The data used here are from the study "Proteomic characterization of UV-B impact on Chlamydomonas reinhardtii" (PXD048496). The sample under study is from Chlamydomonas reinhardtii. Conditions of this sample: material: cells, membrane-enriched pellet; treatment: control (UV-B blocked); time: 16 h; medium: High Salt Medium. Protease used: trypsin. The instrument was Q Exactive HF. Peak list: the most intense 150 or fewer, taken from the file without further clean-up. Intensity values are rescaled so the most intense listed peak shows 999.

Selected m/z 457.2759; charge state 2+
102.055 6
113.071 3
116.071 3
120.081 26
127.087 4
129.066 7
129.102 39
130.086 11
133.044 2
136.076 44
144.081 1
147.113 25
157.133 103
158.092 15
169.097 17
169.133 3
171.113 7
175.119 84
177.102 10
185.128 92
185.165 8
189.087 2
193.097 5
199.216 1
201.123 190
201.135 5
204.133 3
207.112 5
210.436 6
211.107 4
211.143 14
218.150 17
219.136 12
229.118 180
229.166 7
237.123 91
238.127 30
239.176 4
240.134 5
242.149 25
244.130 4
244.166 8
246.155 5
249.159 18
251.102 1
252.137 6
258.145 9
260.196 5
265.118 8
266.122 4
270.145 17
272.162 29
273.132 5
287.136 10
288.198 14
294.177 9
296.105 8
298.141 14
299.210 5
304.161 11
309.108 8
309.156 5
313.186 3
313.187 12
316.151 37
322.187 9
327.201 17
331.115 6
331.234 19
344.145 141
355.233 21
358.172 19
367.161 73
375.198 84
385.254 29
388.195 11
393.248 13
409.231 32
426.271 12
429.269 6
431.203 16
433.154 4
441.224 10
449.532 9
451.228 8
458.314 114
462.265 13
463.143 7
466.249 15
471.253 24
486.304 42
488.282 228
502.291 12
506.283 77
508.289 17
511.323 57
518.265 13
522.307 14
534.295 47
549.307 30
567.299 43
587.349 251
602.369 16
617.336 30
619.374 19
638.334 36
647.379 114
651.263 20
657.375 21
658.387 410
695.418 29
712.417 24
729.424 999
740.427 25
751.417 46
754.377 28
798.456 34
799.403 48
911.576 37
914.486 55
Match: ALAAVLAER (confidence 99%)
Elemental formula: C40H72N12O12
Calculated mass: 912.5393 Da
Precursor error: -2.2 ppm
Fragment ions: y1 175.119, y2 304.161, y3 375.198, y4 488.282, y5 587.349, y5 2+ 294.177, y6 658.387, y7 729.424, b2 185.128, b4 327.201, b5 426.271, y1-NH3 158.092, y2-NH3 287.136, y3-NH3 358.172, y4-NH3 471.253, a2 157.133, a4 299.210, int(AV) 171.113, int(AAV) 242.149, int(LAAV) 355.233, E immonium 102.055